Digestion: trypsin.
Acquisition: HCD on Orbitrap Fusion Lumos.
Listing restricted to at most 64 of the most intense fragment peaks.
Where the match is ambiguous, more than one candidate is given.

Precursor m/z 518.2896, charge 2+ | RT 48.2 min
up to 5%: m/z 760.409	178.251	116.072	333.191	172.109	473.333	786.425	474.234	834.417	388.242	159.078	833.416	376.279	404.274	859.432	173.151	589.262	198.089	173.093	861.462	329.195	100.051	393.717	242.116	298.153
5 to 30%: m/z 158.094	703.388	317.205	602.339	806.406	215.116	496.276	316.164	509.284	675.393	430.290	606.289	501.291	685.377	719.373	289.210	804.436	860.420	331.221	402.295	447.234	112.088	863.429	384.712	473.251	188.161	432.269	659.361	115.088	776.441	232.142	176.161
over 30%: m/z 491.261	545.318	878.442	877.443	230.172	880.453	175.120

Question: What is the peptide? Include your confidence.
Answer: (tmt)-SIDGTTGR
Match probability: 99%

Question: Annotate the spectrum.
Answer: 491.26 y5; 545.32 b3; 230.17 whole tag; 175.12 y1; 158.09 y1-NH3; 703.39 b5; 317.21 b1; 602.34 b4; 215.12 y2-NH3; 316.16 y3-NH3; 509.28 parent-H2O++; 675.39 a5; 430.29 b2; 606.29 y6; 685.38 b5-H2O; 719.37 y7; 289.21 a1; 804.44 b6; 402.30 a2; 112.09 imm. R-NH3; 473.25 y5-H2O; 776.44 a6; 232.14 y2; 333.19 y3; 786.43 b6-H2O; 474.23 y5-NH3; 159.08 internal GT; 589.26 y6-NH3; 861.46 b7

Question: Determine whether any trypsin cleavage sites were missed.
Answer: Missed sites: 0.

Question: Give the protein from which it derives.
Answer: Pyruvate, phosphate dikinase (Dhaf_4251, B8FUI7), residues 495 to 502.

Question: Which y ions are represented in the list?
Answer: y1, y2, y3, y5, y6 and y7.